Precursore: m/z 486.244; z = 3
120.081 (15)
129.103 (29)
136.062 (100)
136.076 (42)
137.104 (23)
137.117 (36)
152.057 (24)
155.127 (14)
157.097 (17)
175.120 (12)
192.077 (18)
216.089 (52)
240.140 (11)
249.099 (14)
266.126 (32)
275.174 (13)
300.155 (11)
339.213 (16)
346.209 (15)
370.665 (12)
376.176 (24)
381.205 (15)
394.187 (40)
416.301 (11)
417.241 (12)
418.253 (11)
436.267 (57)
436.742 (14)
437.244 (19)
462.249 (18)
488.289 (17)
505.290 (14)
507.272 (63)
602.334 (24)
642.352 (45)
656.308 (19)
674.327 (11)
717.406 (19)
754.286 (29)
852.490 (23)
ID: HQQIPLHS[+79.9663]PPSK[+8.0142]
Est. probability: 99%
Monoisotopic mass: 1455.7115 Da; Cleavages seen: 7 of 11; Taxon: Homo sapiens; Precursor neutral mass: 1455.710 Da
Assigned peaks: {"y1-18": 137.12, "y1": 155.13, "b2-17": 249.10, "b2": 266.13, "y3": 339.21, "y6^2": 370.67, "b3-18": 376.18, "b3": 394.19, "y4-18": 418.25, "y4": 436.27, "b8-98^2": 462.25, "y5-98": 505.29, "b4": 507.27, "y6-98": 642.35, "b6": 717.41, "y8-98": 852.49}

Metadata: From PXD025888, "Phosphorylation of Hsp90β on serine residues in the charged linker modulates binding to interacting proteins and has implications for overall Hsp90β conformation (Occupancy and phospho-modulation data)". The sample comes from Homo sapiens. The instrument in this experiment was Orbitrap Fusion.